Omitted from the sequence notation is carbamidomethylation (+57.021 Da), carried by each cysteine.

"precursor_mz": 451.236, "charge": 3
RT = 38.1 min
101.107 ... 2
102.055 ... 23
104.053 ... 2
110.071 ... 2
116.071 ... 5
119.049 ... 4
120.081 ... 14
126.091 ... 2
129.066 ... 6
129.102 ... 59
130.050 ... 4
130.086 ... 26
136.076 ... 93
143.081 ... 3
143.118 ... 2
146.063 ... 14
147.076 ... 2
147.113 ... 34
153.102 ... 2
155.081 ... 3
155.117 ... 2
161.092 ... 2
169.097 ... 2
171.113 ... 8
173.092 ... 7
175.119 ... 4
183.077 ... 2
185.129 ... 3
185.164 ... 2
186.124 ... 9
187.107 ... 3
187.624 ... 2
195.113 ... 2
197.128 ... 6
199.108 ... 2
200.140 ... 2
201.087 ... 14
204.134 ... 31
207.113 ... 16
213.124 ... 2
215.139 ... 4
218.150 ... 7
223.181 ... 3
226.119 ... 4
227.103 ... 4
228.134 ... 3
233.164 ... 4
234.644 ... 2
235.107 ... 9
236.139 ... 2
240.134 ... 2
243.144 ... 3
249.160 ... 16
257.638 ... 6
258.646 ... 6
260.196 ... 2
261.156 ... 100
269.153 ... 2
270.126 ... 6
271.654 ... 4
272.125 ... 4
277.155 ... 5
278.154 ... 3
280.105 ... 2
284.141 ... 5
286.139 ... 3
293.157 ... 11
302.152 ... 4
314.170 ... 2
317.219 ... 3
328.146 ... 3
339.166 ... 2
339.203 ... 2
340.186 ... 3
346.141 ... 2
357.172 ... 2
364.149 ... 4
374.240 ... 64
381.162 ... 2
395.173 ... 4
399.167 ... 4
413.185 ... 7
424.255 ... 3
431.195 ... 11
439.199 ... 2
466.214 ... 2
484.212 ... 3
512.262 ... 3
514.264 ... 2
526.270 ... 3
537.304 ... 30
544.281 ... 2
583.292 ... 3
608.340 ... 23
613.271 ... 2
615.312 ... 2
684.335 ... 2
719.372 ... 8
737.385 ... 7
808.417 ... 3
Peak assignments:
imm. K: 101.107
imm. E: 102.055
imm. M: 104.053
y1-18: 129.102
y1-17: 130.086
imm. Y: 136.076
int LG-28: 143.118
a1: 146.063
y1: 147.113
int LG: 171.113
int AE-28: 173.092
int AE-18: 183.077
int IA: 185.129
y2-18: 186.124
y2-17: 187.107
y4^2+: 187.624
int AE: 201.087
y2: 204.134
int AY-28: 207.113
int LGG: 228.134
int AY: 235.107
y3-18: 243.144
int YL-28: 249.160
y3: 261.156
y5^2+: 269.153
int AEA: 272.125
int YL: 277.155
b2-18: 284.141
b2: 302.152
int EIA: 314.170
int EAY-18: 346.141
int EAY: 364.149
y4: 374.240
b3-18: 413.185
b3: 431.195
b4-18: 526.270
y5: 537.304
b4: 544.281
y6: 608.340
b5: 615.312
y7-18: 719.372
y7: 737.385
y8: 808.417
Peptide matches:
1. (+42.01)-MKEIAEAYLGGK	98%
Modified residues: acetylation on the N-terminus
Molecular formula: C60H98N14O19S
Theoretical neutral mass: 1350.6853 Da
Share of listed intensity explained: 77%
Backbone bonds with an ion: 10 of 11
Source protein: Heat shock-related 70 kDa protein 2 (HSPA2, P54652)
Protein's organism: Homo sapiens
Neutral mass: 1350.686 Da
Order taken from the database: M1-K2

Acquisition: Source organism: Homo sapiens. The sample: material: ejaculated spermatozoa. Digestion protease: trypsin. MS/MS fragmentation: HCD.